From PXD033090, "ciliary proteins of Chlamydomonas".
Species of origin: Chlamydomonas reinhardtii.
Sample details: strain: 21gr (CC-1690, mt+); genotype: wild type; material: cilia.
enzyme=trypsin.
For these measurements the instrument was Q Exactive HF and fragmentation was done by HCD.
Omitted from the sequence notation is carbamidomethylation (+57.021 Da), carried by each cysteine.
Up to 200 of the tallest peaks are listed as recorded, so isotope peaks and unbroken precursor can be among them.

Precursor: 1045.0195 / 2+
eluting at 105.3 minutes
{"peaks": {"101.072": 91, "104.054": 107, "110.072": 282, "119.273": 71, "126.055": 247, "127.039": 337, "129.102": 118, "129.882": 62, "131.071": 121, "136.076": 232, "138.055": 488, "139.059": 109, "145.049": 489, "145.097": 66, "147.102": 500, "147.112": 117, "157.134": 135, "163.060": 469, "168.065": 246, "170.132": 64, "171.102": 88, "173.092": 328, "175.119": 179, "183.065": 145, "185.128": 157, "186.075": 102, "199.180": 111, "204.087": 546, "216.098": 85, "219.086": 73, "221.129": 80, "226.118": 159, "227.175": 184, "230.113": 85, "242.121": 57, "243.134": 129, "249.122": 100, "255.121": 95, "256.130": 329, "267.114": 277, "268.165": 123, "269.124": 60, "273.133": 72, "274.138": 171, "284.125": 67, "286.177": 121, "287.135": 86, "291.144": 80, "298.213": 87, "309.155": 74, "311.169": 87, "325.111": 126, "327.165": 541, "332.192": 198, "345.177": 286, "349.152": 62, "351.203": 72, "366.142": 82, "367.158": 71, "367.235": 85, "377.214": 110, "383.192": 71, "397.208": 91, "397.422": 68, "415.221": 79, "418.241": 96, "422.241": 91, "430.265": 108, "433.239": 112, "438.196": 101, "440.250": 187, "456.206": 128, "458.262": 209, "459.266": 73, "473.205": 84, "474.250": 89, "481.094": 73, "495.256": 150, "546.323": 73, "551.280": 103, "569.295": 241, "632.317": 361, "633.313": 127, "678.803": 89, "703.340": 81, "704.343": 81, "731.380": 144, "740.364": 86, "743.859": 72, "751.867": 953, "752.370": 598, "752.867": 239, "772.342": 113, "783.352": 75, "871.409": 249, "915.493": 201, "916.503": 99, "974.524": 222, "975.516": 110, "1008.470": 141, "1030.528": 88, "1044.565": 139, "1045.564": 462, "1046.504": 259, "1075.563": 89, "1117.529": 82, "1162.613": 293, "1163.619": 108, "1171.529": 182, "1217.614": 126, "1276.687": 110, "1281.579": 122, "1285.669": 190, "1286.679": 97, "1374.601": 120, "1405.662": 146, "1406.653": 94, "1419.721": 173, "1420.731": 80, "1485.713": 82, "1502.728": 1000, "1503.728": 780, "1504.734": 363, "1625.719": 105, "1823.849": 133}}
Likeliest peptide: TATALEPPYDDAIVHYGQK - 99%
Modified residues: none; Matched intensity: 42%; Bond coverage: 13 of 18; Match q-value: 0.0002; Protein match: Uncharacterized protein (CHLRE_13g564400v5, A8HRH3); Organism: Chlamydomonas reinhardtii; Precursor neutral mass: 2088.024 Da; Residues the ladder does not order: T1-A2, P8-D10, A12-I13, G17-Q18
Peaks accounted for:
  101.072 imm Q
  110.072 imm H
  129.102 y1-H2O
  136.076 imm Y
  145.097 a2
  147.112 y1
  173.092 b2
  256.130 b3-H2O
  268.165 internal TAL-H2O
  274.138 b3
  286.177 internal TAL
  327.165 b4-H2O
  332.192 y3
  345.177 b4
  349.152 internal YGQ
  415.221 internal TALE
  430.265 a5
  440.250 b5-H2O
  458.262 b5
  459.266 b5 isotope
  473.205 internal PPYD
  495.256 y4
  569.295 b6-H2O
  632.317 y5
  703.340 y12 2+
  731.380 y6
  751.867 y13 2+
  752.370 y13 2+ isotope
  752.867 y13 2+ 2nd isotope
  915.493 y8
  916.503 y8 isotope
  1030.528 y9
  1405.662 y12
  1485.713 y13-NH3
  1502.728 y13
  1503.728 y13 isotope
  1504.734 y13 2nd isotope